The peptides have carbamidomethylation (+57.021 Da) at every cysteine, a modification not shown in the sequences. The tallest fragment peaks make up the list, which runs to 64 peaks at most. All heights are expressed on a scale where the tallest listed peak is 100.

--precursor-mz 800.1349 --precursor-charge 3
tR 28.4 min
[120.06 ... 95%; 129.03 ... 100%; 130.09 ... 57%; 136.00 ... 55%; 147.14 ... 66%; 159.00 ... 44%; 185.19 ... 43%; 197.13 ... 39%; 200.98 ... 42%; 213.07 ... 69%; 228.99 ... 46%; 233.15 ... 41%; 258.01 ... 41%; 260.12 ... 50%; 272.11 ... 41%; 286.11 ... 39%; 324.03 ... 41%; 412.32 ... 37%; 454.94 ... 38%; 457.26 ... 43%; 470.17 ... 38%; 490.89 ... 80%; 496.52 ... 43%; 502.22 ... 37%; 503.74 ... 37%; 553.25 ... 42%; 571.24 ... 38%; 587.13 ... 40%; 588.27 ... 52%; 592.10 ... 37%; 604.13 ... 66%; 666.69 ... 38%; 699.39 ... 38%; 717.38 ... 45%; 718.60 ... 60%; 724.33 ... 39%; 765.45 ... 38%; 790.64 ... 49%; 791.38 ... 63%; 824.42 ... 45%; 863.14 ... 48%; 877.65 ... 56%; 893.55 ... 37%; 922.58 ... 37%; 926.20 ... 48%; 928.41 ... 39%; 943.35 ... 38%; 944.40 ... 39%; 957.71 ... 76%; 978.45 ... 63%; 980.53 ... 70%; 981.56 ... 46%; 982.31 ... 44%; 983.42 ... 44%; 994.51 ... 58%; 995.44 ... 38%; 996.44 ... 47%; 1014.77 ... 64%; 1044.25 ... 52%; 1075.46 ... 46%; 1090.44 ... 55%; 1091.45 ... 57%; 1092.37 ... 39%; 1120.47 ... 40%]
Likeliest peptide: KAASAQAPVAVPVPMPVVVPVTAAK (90%)
Modified residues: none; Formula: C110H188N28O29S; Precursor error: +0.5 ppm; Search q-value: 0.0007; Protein: SD09402p (CG7879, Q8T3I6); Residues: 88-112; Protein's organism: Drosophila melanogaster; Observed mass: 2397.383 Da; Residues whose order the peaks leave open: K1-V9, A10-V11, P12-M15, P16-A24
Ions assigned:
980.53: y10
147.14: y1
994.51: b11
1091.45: b12 or b23^2+
981.56: y10 M+1
824.42: b9
995.44: b11 M+1

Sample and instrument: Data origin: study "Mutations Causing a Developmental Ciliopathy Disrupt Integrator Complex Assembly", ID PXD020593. Species listed for the study: Drosophila melanogaster and Homo sapiens. Enzyme: trypsin. MS used: Orbitrap Fusion. Fragment tolerance: 0.5 m/z.